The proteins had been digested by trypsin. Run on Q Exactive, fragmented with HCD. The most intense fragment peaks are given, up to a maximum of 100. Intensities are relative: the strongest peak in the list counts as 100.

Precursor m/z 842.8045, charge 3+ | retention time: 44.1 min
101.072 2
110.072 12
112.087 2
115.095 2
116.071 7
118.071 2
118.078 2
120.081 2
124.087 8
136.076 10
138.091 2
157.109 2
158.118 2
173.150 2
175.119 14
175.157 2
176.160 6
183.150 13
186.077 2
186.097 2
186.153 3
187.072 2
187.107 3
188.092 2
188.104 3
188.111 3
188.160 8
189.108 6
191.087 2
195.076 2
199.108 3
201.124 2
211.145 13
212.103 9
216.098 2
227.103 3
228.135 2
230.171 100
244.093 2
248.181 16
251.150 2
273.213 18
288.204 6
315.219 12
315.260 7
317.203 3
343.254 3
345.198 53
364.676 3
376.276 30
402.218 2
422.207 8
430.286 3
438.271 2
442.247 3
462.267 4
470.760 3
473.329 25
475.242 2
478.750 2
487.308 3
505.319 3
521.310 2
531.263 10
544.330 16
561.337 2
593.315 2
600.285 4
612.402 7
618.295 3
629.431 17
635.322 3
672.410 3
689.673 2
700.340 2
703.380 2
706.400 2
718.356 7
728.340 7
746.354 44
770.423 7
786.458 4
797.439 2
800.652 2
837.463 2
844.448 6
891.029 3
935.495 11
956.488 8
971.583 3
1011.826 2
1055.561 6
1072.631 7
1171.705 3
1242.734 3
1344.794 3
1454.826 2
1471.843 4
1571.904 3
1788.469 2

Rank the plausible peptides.
[TMT6plex]-N[Deamidated]GESQPLVQTAVTNIDRPK[TMT6plex] (prob. 0.99)

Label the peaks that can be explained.
y1	376.276
y2	473.329
y3	629.431
y3(2+)	315.219
y6	971.583
y7	1072.631
y8	1171.705
y9	1242.734
y11	1471.843
y14(2+)	891.029
b1	345.198
b2	402.218
b3	531.263
b4	618.295
b5	746.354
b7	956.488
b8	1055.561
y3-NH3	612.402
y11-NH3	1454.826
b4-H2O	600.285
b5-H2O	728.340
a1	317.203
a5	718.356
int(QPLV)	438.271
immonium Q	101.072
immonium R-NH3	112.087
whole tag	230.171

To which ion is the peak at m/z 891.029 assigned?
m/z 891.029: y14(2+), the last 14 residues (PLVQTAVTNIDRPK), charge 2+.